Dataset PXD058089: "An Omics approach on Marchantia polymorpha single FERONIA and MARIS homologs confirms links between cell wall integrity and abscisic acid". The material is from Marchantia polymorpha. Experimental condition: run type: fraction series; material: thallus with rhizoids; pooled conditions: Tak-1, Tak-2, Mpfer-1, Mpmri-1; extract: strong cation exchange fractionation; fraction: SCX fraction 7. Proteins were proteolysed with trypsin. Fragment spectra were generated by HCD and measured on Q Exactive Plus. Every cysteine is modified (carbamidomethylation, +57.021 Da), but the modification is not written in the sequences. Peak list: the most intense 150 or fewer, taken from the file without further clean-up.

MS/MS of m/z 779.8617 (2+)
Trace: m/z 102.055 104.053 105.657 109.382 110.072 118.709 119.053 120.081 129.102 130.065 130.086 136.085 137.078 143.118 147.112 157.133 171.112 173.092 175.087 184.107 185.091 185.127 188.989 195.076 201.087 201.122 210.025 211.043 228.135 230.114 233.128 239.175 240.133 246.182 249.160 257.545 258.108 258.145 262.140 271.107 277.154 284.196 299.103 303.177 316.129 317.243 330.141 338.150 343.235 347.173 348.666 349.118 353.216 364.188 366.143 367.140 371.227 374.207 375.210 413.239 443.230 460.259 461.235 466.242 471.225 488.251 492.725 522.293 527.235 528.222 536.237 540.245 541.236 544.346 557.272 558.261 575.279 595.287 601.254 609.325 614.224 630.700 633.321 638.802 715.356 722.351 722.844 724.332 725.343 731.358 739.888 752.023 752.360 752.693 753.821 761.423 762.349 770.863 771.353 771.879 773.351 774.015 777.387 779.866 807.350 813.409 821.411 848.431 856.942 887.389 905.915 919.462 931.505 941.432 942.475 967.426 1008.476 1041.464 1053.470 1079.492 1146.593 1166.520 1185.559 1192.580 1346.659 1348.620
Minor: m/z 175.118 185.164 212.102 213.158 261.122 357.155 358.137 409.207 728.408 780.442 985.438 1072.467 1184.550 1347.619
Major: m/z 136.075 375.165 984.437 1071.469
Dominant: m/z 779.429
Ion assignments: 175.118: y1 +R; 303.177: y2 +Q; 466.242: y3 +Y; 595.287: y4 +E; 724.332: y5 +E; 887.389: y6 +Y; 984.437: y7 +P; 492.725: y7++; 1071.469: y8 +S; 536.237: y8++; 1184.550: y9 +L; 1347.619: y10 +Y; 722.844: y11++ +P; 212.102: b2 +NP; 375.165: b3 +Y; 488.251: b4 +L; 575.279: b5 +S; 967.426: y7-NH3; 1053.470: y8-H2O; 527.235: y8-H2O++; 195.076: b2-NH3; 357.155: b3-H2O; 358.137: b3-NH3; 471.225: b4-NH3; 557.272: b5-H2O; 558.261: b5-NH3; 184.107: a2; 347.173: a3; 770.863: prec-H2O++; 771.353: prec-NH3++; 779.866: prec++; 185.091: int(SP); 201.122: int(LS); 233.128: int(PY-CO); 249.160: int(YL-CO); 261.122: int(PY); 277.154: int(YL); 364.188: int(YLS); 374.207: int(PYL); 461.235: int(PYLS); 102.055: imm. E; 136.075: imm. Y; 137.078: imm. Y isotope; 375.210: int(PYL) isotope; 985.438: y7 isotope; 1072.467: y8 isotope; 1185.559: y9 isotope; 1348.620: y10 isotope
Candidate: NPYLSPYEEYQR - 0.99
Formula: C71H99N17O23; Precursor error: -0.7 ppm; Explained intensity: 50%; From protein: Electron transfer flavoprotein-ubiquinone oxidoreductase (AXG93_2167s1300, A0A176W472); Position in protein: 381-392; Species: Marchantia polymorpha; Order not shown by the fragments: none